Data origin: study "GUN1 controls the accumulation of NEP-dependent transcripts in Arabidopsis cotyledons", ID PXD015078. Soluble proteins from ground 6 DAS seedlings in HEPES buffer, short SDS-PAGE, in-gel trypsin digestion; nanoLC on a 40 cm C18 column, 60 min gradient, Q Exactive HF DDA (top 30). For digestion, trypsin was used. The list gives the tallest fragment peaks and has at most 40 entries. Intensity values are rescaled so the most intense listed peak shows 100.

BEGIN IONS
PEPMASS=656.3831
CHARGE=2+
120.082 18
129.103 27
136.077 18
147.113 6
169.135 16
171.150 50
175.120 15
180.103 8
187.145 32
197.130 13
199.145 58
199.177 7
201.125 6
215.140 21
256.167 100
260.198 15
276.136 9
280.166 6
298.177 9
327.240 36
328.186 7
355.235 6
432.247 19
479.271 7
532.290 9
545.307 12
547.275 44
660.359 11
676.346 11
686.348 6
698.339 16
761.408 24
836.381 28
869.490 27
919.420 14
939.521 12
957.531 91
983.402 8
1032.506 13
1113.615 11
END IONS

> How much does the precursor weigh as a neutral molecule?
The m/z less the proton mass (1.00728), all multiplied by 2, is 1310.752 Da.

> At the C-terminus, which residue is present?
It is lysine (K).

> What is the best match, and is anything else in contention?
VVGVPVTIN(deam)GDLK, 0.99

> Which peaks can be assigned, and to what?
- y(1)-H2O, 129.103
- y(1), 147.113
- internal-VP-CO, 169.135
- a(2), 171.150
- internal-TI-CO, 187.145
- internal-VP, 197.130
- b(2), 199.145
- internal-VT, 201.125
- internal-TI, 215.140
- b(3), 256.167
- y(2), 260.198
- internal-PVT-H2O, 280.166
- internal-PVT, 298.177
- a(4), 327.240
- b(4), 355.235
- y(4), 432.247
- y(9)++, 479.271
- y(5), 547.275
- y(6), 660.359
- y(7), 761.408
- y(9)-H2O, 939.521
- y(9), 957.531
- y(11), 1113.615